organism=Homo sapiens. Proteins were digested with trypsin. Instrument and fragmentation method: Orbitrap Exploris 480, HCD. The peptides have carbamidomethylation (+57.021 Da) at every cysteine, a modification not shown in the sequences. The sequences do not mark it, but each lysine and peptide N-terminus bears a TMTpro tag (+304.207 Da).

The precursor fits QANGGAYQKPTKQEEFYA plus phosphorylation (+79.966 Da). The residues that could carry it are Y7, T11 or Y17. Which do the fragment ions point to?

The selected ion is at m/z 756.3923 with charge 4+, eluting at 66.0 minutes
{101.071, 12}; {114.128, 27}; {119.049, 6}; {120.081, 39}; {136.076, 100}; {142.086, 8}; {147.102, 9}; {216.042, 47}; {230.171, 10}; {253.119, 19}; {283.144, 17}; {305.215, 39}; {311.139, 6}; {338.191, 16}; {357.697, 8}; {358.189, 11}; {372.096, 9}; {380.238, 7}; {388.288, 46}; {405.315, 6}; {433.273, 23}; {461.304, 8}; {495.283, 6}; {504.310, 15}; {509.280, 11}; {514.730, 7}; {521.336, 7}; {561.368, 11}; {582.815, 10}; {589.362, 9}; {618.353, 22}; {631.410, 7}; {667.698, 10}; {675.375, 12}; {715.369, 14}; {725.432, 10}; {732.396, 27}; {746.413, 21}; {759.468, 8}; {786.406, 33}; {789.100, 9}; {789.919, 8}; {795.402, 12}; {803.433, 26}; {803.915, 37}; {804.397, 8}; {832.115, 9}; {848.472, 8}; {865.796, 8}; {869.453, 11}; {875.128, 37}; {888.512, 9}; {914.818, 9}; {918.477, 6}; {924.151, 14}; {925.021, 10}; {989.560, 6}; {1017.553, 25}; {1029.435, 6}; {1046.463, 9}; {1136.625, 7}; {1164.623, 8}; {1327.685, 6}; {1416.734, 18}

So it is Y7: QANGGAY[+79.9663]QKPTKQEEFYA. The assignment to Y7 agrees with b9^2 at 803.915, y10^2 at 925.021 and y9 at 1416.734, while the assignment to T11 does not. The ion evidence from b12^3 at 746.413, b9^2 at 803.915 and b15^3 at 875.128 matches a modified Y7 and not a modification on Y17.

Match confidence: 99%
Fragment matches:
y2 +YA	253.119
y9	1416.734
y10^2 +K	925.021
b1 +Q	433.273
b2 +A	504.310
b3 +N	618.353
b4 +G	675.375
b5 +G	732.396
b6 +A	803.433
b7 +Y[+79.9663]	1046.463
b9^2 +QK	803.915
b12^3 +PTK	746.413
b13^3 +Q	789.100
b14^3 +E	832.115
b15^3 +E	875.128
b16^3 +F	924.151
b5-NH3	715.369
b6-NH3	786.406
b7-NH3	1029.435
b9-NH3^2	795.402
internal-FY-CO	283.144
internal-FY	311.139
internal-Y[+79.9663]Q	372.096
internal-QK	561.368
internal-KPT	631.410
internal-QKPT	759.468
internal-Y[+79.9663]QK	804.397
internal-PTKQE	888.512
internal-PTKQEE	1017.553
Q immonium	101.071
F immonium	120.081
Y immonium	136.076
Y(ph) immonium	216.042
cleaved tag	305.215